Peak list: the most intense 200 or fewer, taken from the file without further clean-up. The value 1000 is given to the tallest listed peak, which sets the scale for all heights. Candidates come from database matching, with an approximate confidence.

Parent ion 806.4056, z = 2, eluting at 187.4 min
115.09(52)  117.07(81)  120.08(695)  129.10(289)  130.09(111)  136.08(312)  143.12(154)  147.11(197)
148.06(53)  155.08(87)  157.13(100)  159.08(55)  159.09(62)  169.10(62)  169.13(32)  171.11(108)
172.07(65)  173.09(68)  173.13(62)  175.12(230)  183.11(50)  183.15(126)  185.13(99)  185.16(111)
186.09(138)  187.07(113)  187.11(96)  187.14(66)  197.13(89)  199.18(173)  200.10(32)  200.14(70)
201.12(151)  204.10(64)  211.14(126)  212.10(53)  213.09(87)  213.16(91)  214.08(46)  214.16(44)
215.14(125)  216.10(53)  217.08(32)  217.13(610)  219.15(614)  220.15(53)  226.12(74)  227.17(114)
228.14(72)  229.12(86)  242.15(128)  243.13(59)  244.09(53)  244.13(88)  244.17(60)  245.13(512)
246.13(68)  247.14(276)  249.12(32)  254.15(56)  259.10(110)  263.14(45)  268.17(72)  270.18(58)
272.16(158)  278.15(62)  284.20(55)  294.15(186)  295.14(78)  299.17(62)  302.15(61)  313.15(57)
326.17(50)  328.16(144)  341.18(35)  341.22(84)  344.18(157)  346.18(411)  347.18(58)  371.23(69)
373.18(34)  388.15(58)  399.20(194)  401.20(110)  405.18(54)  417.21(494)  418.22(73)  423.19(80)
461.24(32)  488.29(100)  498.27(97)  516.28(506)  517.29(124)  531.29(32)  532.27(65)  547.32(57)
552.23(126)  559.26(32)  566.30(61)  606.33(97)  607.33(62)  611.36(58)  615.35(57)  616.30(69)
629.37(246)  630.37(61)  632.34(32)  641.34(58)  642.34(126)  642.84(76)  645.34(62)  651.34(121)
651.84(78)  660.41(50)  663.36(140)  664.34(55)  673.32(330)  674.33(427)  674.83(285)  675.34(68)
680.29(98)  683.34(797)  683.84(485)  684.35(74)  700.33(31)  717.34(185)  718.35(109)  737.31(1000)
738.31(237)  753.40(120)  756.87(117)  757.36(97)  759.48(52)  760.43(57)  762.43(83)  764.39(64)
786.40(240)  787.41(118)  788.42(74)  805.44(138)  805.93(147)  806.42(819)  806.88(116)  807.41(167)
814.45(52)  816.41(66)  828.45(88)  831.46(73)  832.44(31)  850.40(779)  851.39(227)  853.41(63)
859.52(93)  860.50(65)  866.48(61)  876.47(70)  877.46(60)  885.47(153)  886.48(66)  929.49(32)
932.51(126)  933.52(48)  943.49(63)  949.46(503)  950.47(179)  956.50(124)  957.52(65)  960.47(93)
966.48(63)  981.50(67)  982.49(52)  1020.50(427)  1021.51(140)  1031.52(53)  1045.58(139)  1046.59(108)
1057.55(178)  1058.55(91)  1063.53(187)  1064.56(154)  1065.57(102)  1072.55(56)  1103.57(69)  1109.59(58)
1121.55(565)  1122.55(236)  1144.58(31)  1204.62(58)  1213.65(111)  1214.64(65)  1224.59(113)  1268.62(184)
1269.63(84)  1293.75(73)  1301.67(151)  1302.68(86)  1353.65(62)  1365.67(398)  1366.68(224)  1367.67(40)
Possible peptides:
1) VFPFTAVIGQEEM[+15.9949]K (0.99)
Mods: oxidation on M13
Monoisotopic mass: 1610.8014 Da
Error: -3.0 ppm
Bond coverage: 13 of 13
Stretches of unproven order: none
What each peak is:
- y6, 737.31
- y12 2+, 683.34
- y7, 850.40
- Imm-F, 120.08
- a2, 219.15
- int. FP-CO, 217.13
- y10, 1121.55
- int. FP, 245.13
- int. PFTAV, 516.28
- y8, 949.46
- int. PFTA, 417.21
- y12 2+ M+1, 683.84
- y9, 1020.50
- y12-H2O 2+, 674.33
- int. PFT, 346.18
- y12, 1365.67
- y6-CH4SO, 673.32
- y1-H2O, 129.10
- y12-H2O 2+ M+1, 674.83
- b2, 247.14
- int. PFTAVI, 629.37
- y7-CH4SO, 786.40
- y6 M+1, 738.31
- y10 M+1, 1122.55
- y7 M+1, 851.39
- y12 M+1, 1366.68
- y1, 147.11
- y2, 294.15
- y11, 1268.62
- y8 M+1, 950.47
- y10-CH4SO, 1057.55
- int. TAV, 272.16
- int. AV-CO, 143.12
- y8-CH4SO, 885.47
- y12-CH4SO, 1301.67
- int. PFT-H2O, 328.16
- y9 M+1, 1021.51
- b6, 663.36
- int. GQ, 186.09
- y4, 552.23
- y9-CH4SO, 956.50
- int. PFTAV M+1, 517.29
- y12-CH4SO 2+, 651.34
- y7-CH4SO M+1, 787.41
- y13 2+, 756.87
- y1-NH3, 130.09
- int. VI-CO, 185.16
- int. AV, 171.11
- y5, 680.29
- y13 2+ M+1, 757.36
- int. VI, 213.16
- int. TA-H2O, 155.08
- y12-CH4SO M+1, 1302.68
- y11 M+1, 1269.63
- int. AVIG, 341.22
- b7, 762.43
- y3, 423.19
- y12-CH4SO 2+ M+1, 651.84
- int. PFTA M+1, 418.22
- y12-H2O 2+ M+2, 675.34
- int. FP M+1, 246.13
- int. TA, 173.09
- y8-CH4SO M+1, 886.48
- int. IGQ, 299.17
- b6-H2O, 645.34
- int. PFTAVI M+1, 630.37
- int. PFT M+1, 347.18
- y11-CH4SO, 1204.62
- int. VIG, 270.18
- int. TAV-H2O, 254.15
- int. AVI, 284.20
- y3-H2O, 405.18
- a2 M+1, 220.15
- y12 M+2, 1367.67
- int. FT, 249.12

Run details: Sample conditions: organism: Synechococcus; treatment: cyanophage infection. Protease for the digest: trypsin. The measurements used Q Exactive as the mass spectrometer and HCD for fragmentation.